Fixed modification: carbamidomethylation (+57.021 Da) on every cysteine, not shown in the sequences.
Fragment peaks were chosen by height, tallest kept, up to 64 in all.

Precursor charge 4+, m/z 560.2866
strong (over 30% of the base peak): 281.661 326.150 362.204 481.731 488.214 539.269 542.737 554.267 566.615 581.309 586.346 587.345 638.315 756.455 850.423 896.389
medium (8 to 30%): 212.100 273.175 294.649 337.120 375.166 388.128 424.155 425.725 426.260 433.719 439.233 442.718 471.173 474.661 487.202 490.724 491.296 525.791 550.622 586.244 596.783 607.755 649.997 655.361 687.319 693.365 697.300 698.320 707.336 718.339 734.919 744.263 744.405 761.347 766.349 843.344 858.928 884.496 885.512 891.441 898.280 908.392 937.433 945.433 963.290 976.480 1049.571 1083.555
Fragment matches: no assignments
Shortlist: no peptide assigned
Measured neutral mass: 2237.117 Da

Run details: Sample: Mus musculus. For digestion, trypsin was used. Mass spectrometer: timsTOF Pro. Fragments with a clear isotope pattern were recalculated as singly charged ions.